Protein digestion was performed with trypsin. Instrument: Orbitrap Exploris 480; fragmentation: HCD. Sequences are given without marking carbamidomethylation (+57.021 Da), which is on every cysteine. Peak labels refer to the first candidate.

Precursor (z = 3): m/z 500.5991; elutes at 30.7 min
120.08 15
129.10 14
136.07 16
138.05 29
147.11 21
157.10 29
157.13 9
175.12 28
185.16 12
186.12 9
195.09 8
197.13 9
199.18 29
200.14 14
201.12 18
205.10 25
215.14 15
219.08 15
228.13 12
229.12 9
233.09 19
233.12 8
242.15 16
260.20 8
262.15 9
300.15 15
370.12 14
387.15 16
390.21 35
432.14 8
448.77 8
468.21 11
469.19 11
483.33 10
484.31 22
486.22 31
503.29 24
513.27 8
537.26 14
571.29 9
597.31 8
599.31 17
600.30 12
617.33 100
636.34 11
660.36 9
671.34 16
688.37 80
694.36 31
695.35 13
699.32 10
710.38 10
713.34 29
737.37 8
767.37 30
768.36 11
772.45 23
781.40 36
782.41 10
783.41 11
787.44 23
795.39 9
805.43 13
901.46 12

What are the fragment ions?
y1 at 175.12, int(IN-CO) at 200.14, int(EV-CO) at 201.12, int(IN) at 228.13, int(EV) at 229.12, int(IQ) at 242.15, y2 at 262.15, b3-NH3 at 370.12, b3 at 387.15, y3 at 390.21, b4-H2O at 468.21, b4-NH3 at 469.19, b4 at 486.22, y4 at 503.29, y5-NH3 at 600.30, y5 at 617.33, y6-NH3 at 671.34, y6 at 688.37, b6 at 713.34, y7 at 787.44, b7-NH3 at 795.39

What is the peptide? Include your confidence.
QEEVINVANIQSR
Certainty: very strong, 99%
Lower-ranked matches: none close

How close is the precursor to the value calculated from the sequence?
The m/z should be 500.5986 in theory, so the error is +1.0 ppm.

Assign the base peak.
m/z: 617.33 | Ion: y5 | Description: the last 5 residues (NIQSR), charge 1+